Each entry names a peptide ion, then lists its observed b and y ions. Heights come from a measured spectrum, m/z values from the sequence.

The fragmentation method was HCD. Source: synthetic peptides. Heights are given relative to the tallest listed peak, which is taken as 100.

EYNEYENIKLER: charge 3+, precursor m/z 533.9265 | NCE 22
mz: 532.790, int: 100 [y(8)++];
mz: 654.333, int: 60 [y(10)++];
mz: 451.259, int: 44 [y(7)++];
mz: 597.312, int: 42 [y(9)++];
mz: 386.737, int: 13 [y(6)++];
mz: 293.113, int: 7 [b(2)];
mz: 273.174, int: 4 [y(4)++];
mz: 417.246, int: 4 [y(3)];
mz: 735.865, int: 3 [y(11)++];
mz: 407.156, int: 2 [b(3)];
mz: 329.716, int: 2 [y(5)++];
mz: 545.341, int: 2 [y(4)];
mz: 175.119, int: 1 [y(1)];
mz: 304.162, int: 1 [y(2)];
mz: 536.199, int: 1 [b(4)];
mz: 772.468, int: 1 [y(6)];
mz: 658.425, int: 1 [y(5)];
mz: 901.510, int: 1 [y(7)];
mz: 1064.573, int: 1 [y(8)]

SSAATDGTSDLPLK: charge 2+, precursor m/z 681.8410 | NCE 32
mz: 357.250, int: 100 [y(3)];
mz: 945.489, int: 57 [y(9)];
mz: 1046.536, int: 56 [y(10)];
mz: 246.108, int: 44 [b(3)];
mz: 147.113, int: 37 [y(1)];
mz: 830.462, int: 35 [y(8)];
mz: 1117.573, int: 26 [y(11)];
mz: 470.334, int: 24 [y(4)];
mz: 317.146, int: 23 [b(4)];
mz: 175.071, int: 19 [b(2)];
mz: 672.393, int: 19 [y(6)];
mz: 260.197, int: 13 [y(2)];
mz: 585.361, int: 9 [y(5)]

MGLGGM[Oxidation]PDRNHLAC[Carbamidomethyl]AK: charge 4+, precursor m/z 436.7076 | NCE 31
mz: 591.296, int: 100 [y(10)++];
mz: 721.835, int: 84 [y(13)++];
mz: 449.218, int: 58 [y(4)];
mz: 378.181, int: 30 [y(3)];
mz: 147.113, int: 30 [y(1)];
mz: 562.302, int: 26 [y(5)];
mz: 218.150, int: 24 [y(2)];
mz: 189.069, int: 22 [b(2)];
mz: 481.559, int: 16 [y(13)+++];
mz: 485.256, int: 14 [y(8)++];
mz: 693.324, int: 13 [y(12)++];
mz: 519.254, int: 11 [y(14)+++];
mz: 350.184, int: 7 [y(6)++];
mz: 542.769, int: 7 [y(9)++];
mz: 394.533, int: 4 [y(10)+++];
mz: 664.814, int: 3 [y(11)++];
mz: 302.153, int: 3 [b(3)];
mz: 416.196, int: 2 [b(5)];
mz: 281.655, int: 2 [y(5)++]

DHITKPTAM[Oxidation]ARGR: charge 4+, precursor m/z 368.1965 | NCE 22
mz: 438.229, int: 100 [y(8)++];
mz: 292.489, int: 81 [y(8)+++];
mz: 253.093, int: 48 [b(2)];
mz: 406.564, int: 42 [y(11)+++];
mz: 389.703, int: 35 [y(7)++];
mz: 366.177, int: 26 [b(3)];
mz: 467.225, int: 18 [b(4)];
mz: 339.179, int: 11 [y(6)++];
mz: 335.187, int: 11 [y(9)+++];
mz: 502.277, int: 7 [y(9)++];
mz: 552.801, int: 6 [y(10)++];
mz: 595.320, int: 5 [b(5)];
mz: 298.164, int: 3 [b(5)++];
mz: 346.690, int: 2 [b(6)++];
mz: 432.556, int: 1 [b(12)+++];
mz: 232.140, int: 1 [y(2)];
mz: 432.732, int: 1 [b(8)++]

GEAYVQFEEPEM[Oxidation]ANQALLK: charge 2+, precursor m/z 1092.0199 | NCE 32
mz: 258.108, int: 100 [b(3)];
mz: 1130.587, int: 79 [y(10)];
mz: 421.172, int: 35 [b(4)];
mz: 187.071, int: 33 [b(2)];
mz: 260.197, int: 31 [y(2)];
mz: 1535.741, int: 25 [y(13)];
mz: 1388.673, int: 24 [y(12)];
mz: 1259.630, int: 21 [y(11)];
mz: 520.240, int: 20 [b(5)];
mz: 147.113, int: 19 [y(1)];
mz: 757.457, int: 14 [y(7)];
mz: 686.420, int: 13 [y(6)];
mz: 444.318, int: 11 [y(4)];
mz: 565.797, int: 11 [y(10)++];
mz: 373.281, int: 10 [y(3)];
mz: 1663.800, int: 10 [y(14)];
mz: 572.377, int: 8 [y(5)];
mz: 904.492, int: 8 [y(8)];
mz: 648.299, int: 7 [b(6)];
mz: 795.367, int: 7 [b(7)];
mz: 924.410, int: 5 [b(8)];
mz: 1762.868, int: 4 [y(15)]

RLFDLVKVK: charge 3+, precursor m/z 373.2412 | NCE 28
mz: 532.288, int: 100 [b(4)];
mz: 473.345, int: 32 [y(4)];
mz: 645.372, int: 28 [b(5)];
mz: 374.276, int: 28 [y(3)];
mz: 270.192, int: 22 [b(2)];
mz: 417.261, int: 21 [b(3)];
mz: 246.181, int: 19 [y(2)];
mz: 744.440, int: 11 [b(6)];
mz: 147.113, int: 10 [y(1)];
mz: 293.718, int: 8 [y(5)++];
mz: 586.429, int: 7 [y(5)];
mz: 701.456, int: 4 [y(6)];
mz: 237.176, int: 4 [y(4)++];
mz: 486.305, int: 2 [b(8)++];
mz: 872.535, int: 2 [b(7)];
mz: 266.648, int: 1 [b(4)++];
mz: 187.642, int: 1 [y(3)++];
mz: 351.231, int: 1 [y(6)++];
mz: 209.134, int: 1 [b(3)++]

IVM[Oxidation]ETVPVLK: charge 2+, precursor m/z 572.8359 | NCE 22
mz: 466.760, int: 100 [y(8)++];
mz: 932.512, int: 66 [y(8)];
mz: 516.294, int: 41 [y(9)++];
mz: 785.477, int: 35 [y(7)];
mz: 213.160, int: 32 [b(2)];
mz: 456.318, int: 27 [y(4)];
mz: 360.195, int: 24 [b(3)];
mz: 656.434, int: 17 [y(6)];
mz: 555.386, int: 9 [y(5)];
mz: 147.113, int: 7 [y(1)];
mz: 689.354, int: 6 [b(6)];
mz: 590.285, int: 5 [b(5)];
mz: 489.238, int: 5 [b(4)];
mz: 1031.581, int: 5 [y(9)];
mz: 260.197, int: 4 [y(2)];
mz: 998.559, int: 1 [b(9)];
mz: 885.475, int: 1 [b(8)]

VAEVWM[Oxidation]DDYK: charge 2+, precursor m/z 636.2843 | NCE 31
mz: 873.345, int: 100 [y(6)];
mz: 171.113, int: 96 [b(2)];
mz: 300.155, int: 76 [b(3)];
mz: 972.413, int: 45 [y(7)];
mz: 1101.456, int: 39 [y(8)];
mz: 687.265, int: 35 [y(5)];
mz: 310.176, int: 32 [y(2)];
mz: 1172.493, int: 26 [y(9)];
mz: 540.230, int: 22 [y(4)];
mz: 437.176, int: 15 [y(6)++];
mz: 425.203, int: 10 [y(3)];
mz: 147.113, int: 9 [y(1)];
mz: 399.224, int: 7 [b(4)];
mz: 486.710, int: 6 [y(7)++];
mz: 962.392, int: 2 [b(8)];
mz: 585.303, int: 2 [b(5)];
mz: 586.750, int: 1 [y(9)++]

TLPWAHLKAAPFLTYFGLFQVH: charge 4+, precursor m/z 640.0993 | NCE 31
mz: 700.378, int: 100 [y(6)];
mz: 847.446, int: 62 [y(7)];
mz: 667.374, int: 56 [b(12)++];
mz: 530.272, int: 54 [y(4)];
mz: 215.139, int: 54 [b(2)];
mz: 156.077, int: 44 [y(1)];
mz: 255.145, int: 34 [y(2)];
mz: 643.356, int: 19 [y(5)];
mz: 749.402, int: 16 [y(19)+++];
mz: 383.204, int: 15 [y(3)];
mz: 1010.509, int: 14 [y(8)];
mz: 545.314, int: 14 [b(10)++];
mz: 424.227, int: 14 [y(7)++];
mz: 774.440, int: 11 [b(14)++];
mz: 1111.557, int: 7 [y(9)];
mz: 1333.742, int: 7 [b(12)];
mz: 723.916, int: 6 [b(13)++];
mz: 855.972, int: 6 [b(15)++];
mz: 1089.620, int: 5 [b(10)];
mz: 265.640, int: 4 [y(4)++];
mz: 958.017, int: 4 [b(17)++];
mz: 445.252, int: 4 [b(12)+++];
mz: 819.447, int: 4 [y(21)+++];
mz: 819.451, int: 4 [b(7)];
mz: 322.182, int: 3 [y(5)++];
mz: 505.758, int: 3 [y(8)++];
mz: 706.367, int: 2 [b(6)];
mz: 569.308, int: 2 [b(5)];
mz: 593.840, int: 2 [b(11)++];
mz: 312.192, int: 2 [b(3)];
mz: 801.440, int: 1 [b(21)+++];
mz: 947.546, int: 1 [b(8)];
mz: 1018.583, int: 1 [b(9)];
mz: 1186.673, int: 1 [b(11)];
mz: 498.271, int: 1 [b(4)]

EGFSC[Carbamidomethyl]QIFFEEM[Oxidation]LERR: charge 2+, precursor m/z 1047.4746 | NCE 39
mz: 175.119, int: 100 [y(1)];
mz: 331.220, int: 29 [y(2)];
mz: 334.140, int: 27 [b(3)];
mz: 187.071, int: 26 [b(2)];
mz: 709.261, int: 13 [b(6)];
mz: 421.172, int: 11 [b(4)];
mz: 581.202, int: 10 [b(5)];
mz: 849.425, int: 8 [y(6)];
mz: 822.345, int: 7 [b(7)];
mz: 969.413, int: 6 [b(8)]

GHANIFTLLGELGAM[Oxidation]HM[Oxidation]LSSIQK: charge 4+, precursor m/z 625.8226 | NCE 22
mz: 767.374, int: 100 [y(14)++];
mz: 617.800, int: 30 [y(11)++];
mz: 854.452, int: 27 [b(8)];
mz: 823.916, int: 26 [y(15)++];
mz: 674.342, int: 14 [y(12)++];
mz: 427.730, int: 14 [b(8)++];
mz: 741.368, int: 13 [b(7)];
mz: 484.272, int: 13 [b(9)++];
mz: 738.863, int: 10 [y(13)++];
mz: 549.613, int: 9 [y(15)+++];
mz: 880.458, int: 7 [y(16)++];
mz: 577.304, int: 5 [b(11)++];
mz: 371.188, int: 5 [b(7)++];
mz: 493.252, int: 4 [b(5)];
mz: 512.782, int: 4 [b(10)++];
mz: 930.982, int: 4 [y(17)++];
mz: 587.308, int: 4 [y(16)+++];
mz: 640.320, int: 4 [b(6)];
mz: 1153.598, int: 2 [y(21)++];
mz: 1153.600, int: 2 [b(11)];
mz: 553.770, int: 2 [y(9)++];
mz: 633.846, int: 2 [b(12)++];
mz: 589.289, int: 1 [y(10)++];
mz: 967.536, int: 1 [b(9)];
mz: 511.918, int: 1 [y(14)+++];
mz: 320.664, int: 1 [b(6)++]